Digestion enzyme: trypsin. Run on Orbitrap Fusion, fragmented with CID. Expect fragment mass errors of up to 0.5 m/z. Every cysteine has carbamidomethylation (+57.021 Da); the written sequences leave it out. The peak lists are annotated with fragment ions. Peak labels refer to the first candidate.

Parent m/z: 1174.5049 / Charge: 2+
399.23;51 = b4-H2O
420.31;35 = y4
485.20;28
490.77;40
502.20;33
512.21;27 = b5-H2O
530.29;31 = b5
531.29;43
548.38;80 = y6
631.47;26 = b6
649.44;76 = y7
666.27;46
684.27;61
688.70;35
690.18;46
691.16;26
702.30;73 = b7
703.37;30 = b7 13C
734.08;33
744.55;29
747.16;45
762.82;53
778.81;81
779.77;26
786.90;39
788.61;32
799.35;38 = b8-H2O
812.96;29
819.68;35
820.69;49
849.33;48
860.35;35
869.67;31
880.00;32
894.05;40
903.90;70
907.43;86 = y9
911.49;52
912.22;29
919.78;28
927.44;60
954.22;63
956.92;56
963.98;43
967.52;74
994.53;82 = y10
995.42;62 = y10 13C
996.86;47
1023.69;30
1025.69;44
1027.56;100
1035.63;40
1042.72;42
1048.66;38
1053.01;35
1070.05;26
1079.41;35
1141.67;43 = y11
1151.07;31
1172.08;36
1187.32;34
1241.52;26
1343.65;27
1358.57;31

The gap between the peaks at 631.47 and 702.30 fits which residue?
Between the peaks lies a gap of 70.83, matching alanine (A), for which the residue mass is 71.04.

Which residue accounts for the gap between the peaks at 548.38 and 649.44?
Between the peaks lies a gap of 101.06, matching threonine (T), for which the residue mass is 101.05.

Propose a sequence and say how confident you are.
EATDITADSSSEFSEETGASGTR
Estimated confidence: 99%